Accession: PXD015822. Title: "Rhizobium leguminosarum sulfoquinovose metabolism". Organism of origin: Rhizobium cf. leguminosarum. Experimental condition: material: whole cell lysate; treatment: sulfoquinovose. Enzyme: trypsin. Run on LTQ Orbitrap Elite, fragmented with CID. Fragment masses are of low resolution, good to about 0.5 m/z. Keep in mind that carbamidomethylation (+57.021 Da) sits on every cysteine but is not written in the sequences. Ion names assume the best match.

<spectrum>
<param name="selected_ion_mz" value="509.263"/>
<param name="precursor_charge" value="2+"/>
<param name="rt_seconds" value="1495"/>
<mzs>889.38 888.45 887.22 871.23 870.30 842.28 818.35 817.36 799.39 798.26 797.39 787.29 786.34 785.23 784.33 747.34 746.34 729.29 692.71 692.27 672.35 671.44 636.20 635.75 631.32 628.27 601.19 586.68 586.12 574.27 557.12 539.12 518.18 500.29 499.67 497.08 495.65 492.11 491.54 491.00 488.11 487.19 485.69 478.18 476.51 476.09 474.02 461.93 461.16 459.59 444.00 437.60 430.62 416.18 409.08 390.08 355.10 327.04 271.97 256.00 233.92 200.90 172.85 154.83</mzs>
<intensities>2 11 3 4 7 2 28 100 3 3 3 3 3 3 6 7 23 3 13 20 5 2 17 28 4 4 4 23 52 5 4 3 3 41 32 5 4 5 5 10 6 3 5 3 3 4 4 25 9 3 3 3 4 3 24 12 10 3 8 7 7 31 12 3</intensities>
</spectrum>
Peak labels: 172.85 = a2 | 200.90 = b2 | 233.92 = y2 | 271.97 = b3 | 390.08 = y4 | 409.08 = y9(2+) | 444.00 = b5 | 461.16 = y5 | 500.29 = parent-H2O(2+) | 539.12 = b6-H2O | 557.12 = b6 | 574.27 = y6 | 628.27 = b7 | 631.32 = y7 | 729.29 = y8-NH3 | 746.34 = y8 | 747.34 = y8 M+1 | 784.33 = b9 | 785.23 = b9 M+1 | 817.36 = y9 | 818.35 = y9 M+1
Suggested sequence: AEAN(+0.98)GLAGVSK [near certain]
PTMs: deamidation on N4; Elemental formula: C42H72N12O17; Matched intensity: 48%; Backbone bonds with an ion: 7 of 10; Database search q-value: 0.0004; Neutral mass: 1016.511 Da; Residues whose order the peaks leave open: A1-E2, G8-V9, S10-K11